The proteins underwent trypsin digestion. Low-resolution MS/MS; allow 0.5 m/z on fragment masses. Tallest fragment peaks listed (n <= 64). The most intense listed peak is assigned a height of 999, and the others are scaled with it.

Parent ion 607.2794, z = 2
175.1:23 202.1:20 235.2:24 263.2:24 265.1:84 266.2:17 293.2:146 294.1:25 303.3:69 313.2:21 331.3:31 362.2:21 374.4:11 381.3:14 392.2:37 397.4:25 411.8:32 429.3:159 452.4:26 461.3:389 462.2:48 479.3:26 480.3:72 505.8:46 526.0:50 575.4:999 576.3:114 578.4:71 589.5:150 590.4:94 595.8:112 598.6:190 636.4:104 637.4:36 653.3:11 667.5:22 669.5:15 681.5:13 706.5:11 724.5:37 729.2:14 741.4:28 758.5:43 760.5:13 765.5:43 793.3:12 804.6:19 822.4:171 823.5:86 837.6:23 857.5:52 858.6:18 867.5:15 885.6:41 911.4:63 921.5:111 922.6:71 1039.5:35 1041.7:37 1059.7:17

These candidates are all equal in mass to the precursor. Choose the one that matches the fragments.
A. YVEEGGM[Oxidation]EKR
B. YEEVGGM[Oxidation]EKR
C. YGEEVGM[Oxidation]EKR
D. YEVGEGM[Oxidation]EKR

Best fit: D
Matching the b and y ions to the spectrum gives 11 for A, 10 for B, 8 for C and 14 for D.

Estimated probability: 99%
Ions assigned:
y1 175.1
a2 265.1
b2 293.2
y2 303.3
b3 392.2
y7(2+) 411.8
y8(2+) 461.3
b5 578.4
precursor-H2O(2+) 598.6
y5 636.4
y5+i 637.4
y6 765.5
y7 822.4
y7+i 823.5
b8 911.4
y8 921.5
y8+i 922.6
b9 1039.5